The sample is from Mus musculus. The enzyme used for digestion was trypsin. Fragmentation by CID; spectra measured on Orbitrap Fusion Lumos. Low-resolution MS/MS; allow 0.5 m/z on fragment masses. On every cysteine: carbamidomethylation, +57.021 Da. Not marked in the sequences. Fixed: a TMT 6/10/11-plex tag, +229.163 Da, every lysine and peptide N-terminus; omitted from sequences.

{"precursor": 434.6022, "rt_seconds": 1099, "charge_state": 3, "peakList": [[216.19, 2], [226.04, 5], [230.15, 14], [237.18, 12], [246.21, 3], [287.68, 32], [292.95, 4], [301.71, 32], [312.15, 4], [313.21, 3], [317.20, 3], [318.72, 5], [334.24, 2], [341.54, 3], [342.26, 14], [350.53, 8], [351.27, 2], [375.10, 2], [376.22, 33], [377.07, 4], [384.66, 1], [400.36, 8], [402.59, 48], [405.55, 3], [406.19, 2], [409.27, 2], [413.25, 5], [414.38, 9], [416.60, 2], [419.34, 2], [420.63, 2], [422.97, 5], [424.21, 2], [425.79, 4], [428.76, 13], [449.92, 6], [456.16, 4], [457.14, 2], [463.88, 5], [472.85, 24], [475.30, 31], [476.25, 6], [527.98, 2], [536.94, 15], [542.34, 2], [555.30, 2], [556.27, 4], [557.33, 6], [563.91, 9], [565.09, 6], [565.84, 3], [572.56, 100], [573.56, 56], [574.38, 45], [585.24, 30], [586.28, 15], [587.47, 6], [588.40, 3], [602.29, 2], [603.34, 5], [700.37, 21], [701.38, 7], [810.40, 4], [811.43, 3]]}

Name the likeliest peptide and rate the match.
1) SREPQVK: confident

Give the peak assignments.
- b2++, 237.18
- b3++, 301.71
- b1, 317.20
- b4++ or y4++, 350.53
- y1, 376.22
- y1 isotope, 377.07
- b5++, 414.38
- parent-H2O+++, 428.76
- b6++, 463.88
- y2, 475.30
- y2 isotope, 476.25
- b3-NH3 or y3-H2O, 585.24
- b3, 602.29
- y3, 603.34
- y4, 700.37
- y4 isotope, 701.38

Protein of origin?
Nuclear mitotic apparatus protein 1 (Numa1, E9Q7G0), residues 1691 to 1697.

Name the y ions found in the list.
y1, y2, y3 and y4.